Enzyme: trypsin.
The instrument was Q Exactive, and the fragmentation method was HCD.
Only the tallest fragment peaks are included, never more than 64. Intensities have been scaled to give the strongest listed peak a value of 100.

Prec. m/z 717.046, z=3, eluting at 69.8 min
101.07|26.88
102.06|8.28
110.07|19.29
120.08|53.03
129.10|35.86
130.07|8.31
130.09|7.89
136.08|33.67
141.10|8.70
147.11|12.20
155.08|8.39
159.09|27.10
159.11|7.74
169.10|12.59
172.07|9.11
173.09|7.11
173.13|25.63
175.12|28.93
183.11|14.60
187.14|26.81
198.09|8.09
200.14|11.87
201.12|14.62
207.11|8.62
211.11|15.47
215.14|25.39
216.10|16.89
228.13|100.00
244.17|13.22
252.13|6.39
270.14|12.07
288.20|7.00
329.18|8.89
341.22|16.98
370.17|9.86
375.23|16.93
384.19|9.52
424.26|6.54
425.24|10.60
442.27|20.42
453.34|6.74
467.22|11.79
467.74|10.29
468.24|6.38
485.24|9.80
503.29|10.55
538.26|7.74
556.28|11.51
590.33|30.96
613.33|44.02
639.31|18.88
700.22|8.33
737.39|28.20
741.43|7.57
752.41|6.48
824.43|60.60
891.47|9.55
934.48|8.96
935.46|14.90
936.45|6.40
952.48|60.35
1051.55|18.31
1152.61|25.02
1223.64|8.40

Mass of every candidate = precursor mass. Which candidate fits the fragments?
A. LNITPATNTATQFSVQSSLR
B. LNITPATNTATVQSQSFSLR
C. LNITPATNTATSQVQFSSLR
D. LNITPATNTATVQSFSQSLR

Select D (LNITPATNTATVQSFSQSLR).

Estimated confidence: 99%
Peak labels: b2 228.13; y7 824.43; y8 952.48; F immonium 120.08; y5 590.33; y1 175.12; y6 737.39; Q immonium 101.07; internal IT-CO 187.14; internal TV-CO 173.13; internal IT 215.14; y10 1152.61; b4 442.27; y9 1051.55; b3 341.22; y3 375.23; internal TN 216.10; b2-NH3 211.11; y8-NH3 935.46; internal TV 201.12; internal TV-H2O 183.11; internal PA 169.10; internal TPA 270.14; a2 200.14; b4-NH3 425.24; y4 503.29; y8-H2O^2+ 467.74; internal PATNT 485.24; internal PATN 384.19; y8-H2O 934.48; internal NIT 329.18; internal PA-CO 141.10; y11 1223.64; internal AT-H2O 155.08; internal TN-H2O 198.09; internal AT 173.09; y2 288.20; internal TPA-H2O 252.13; y8-NH3^2+ 468.24